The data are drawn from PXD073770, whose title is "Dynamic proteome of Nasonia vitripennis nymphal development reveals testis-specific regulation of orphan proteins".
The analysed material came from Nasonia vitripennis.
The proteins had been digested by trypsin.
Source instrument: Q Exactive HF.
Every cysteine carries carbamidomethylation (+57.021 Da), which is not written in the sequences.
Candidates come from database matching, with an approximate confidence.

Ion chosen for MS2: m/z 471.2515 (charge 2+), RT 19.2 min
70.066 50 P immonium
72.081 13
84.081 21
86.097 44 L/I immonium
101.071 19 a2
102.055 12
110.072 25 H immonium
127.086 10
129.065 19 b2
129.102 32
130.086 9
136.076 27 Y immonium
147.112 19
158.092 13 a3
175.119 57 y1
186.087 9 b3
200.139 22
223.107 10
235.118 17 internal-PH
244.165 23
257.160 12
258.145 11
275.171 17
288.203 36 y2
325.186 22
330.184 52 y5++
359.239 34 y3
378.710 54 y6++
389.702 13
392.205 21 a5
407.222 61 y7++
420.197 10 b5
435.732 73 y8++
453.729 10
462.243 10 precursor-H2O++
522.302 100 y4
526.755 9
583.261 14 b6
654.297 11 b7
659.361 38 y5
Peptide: AGGPHYALR
Reliability: very high
Other candidates: none
PTMs: none
Chemical formula: C42H64N14O11
Error: +0.6 ppm
Bond coverage: 8 of 8
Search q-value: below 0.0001
Source protein: Multifunctional fusion protein (A0A7M7LJ07)
Protein positions: 536-544
Taxon: Nasonia vitripennis
Measured neutral mass: 940.488 Da